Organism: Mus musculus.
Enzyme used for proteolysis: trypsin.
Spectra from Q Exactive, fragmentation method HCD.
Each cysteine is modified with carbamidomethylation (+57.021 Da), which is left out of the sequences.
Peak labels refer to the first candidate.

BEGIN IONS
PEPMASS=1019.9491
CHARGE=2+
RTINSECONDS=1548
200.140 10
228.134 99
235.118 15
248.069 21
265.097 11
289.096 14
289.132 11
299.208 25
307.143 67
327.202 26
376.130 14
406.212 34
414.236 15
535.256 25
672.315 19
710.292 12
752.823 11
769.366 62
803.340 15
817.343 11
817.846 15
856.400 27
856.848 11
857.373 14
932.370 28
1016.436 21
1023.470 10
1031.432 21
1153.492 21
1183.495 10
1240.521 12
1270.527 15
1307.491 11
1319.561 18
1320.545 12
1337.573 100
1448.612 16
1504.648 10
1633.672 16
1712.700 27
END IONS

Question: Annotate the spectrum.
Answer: a3 at 200.140, b3 at 228.134, internal PH at 235.118, internal SC at 248.069, internal CQ at 289.096, y2-H2O at 289.132, a4 at 299.208, y2 at 307.143, b4 at 327.202, internal SCQ at 376.130, y3 at 406.212, b5 at 414.236, y4 at 535.256, y5 at 672.315, b14^2 at 752.823, y6 at 769.366, b15^2 at 817.343, b15^2 13C at 817.846, y7 at 856.400, y14^2 at 856.848, y8 at 1016.436, b10 at 1023.470, y9 at 1153.492, b11 at 1183.495, y10 at 1240.521, b12 at 1270.527, y11-H2O at 1319.561, y11-NH3 at 1320.545, y11 at 1337.573, y12-NH3 at 1448.612, b14 at 1504.648, b15 at 1633.672, y14 at 1712.700

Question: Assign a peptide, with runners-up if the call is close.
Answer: GGLVSCQPSHCSPHEVCK
Confidence: 99%

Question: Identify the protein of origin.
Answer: Mucin-2 (Fcgbpl1, E9PVG8), residues 801 to 818.

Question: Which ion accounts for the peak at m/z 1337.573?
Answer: m/z 1337.573 is y11: the last 11 residues (PSHCSPHEVCK), charge 1+.